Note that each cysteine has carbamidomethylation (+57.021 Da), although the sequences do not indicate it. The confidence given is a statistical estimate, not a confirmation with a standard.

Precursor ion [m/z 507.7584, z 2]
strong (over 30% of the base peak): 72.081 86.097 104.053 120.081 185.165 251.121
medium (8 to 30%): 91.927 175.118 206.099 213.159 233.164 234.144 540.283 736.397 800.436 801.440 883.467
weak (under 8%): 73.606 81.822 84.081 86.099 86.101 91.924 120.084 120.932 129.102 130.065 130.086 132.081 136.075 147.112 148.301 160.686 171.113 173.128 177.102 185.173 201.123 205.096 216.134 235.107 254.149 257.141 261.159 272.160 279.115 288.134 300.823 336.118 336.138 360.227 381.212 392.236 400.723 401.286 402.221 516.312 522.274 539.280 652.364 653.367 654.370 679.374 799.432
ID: MFGYDIIR
Est. probability: 99%
Modifications: none
Formula: C47H71N11O12S
Theoretical neutral mass: 1013.5004 Da
Mass error: +1.8 ppm
Matched intensity: 48%
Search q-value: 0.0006
Source protein: Methyltransferase MtaA/CmuA family (Cthe_2785, A3DJ55)
Position in protein: 62-69
Species: Acetivibrio thermocellus
Observed mass: 1013.502 Da
Order not fixed by the main ion series: none
Annotated peaks:
86.097,imm L/I
104.053,imm M
120.081,imm F
136.075,imm Y
175.118,y1
177.102,internal FG-CO
205.096,internal FG
251.121,a2
279.115,b2
336.118,internal GYD
336.138,b3
401.286,y3
516.312,y4
679.374,y5
736.397,y6
883.467,y7
Likely also present: VIFLGTFSK (2+, m/z 506.30): y1 147.112, b2 213.159, y2 234.144, b3 360.227, y3 381.212, y5 539.280, y6 652.364, y7 799.432

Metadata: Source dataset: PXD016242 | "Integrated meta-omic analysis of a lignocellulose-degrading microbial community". The protease used was trypsin. These are HCD spectra acquired on Q Exactive.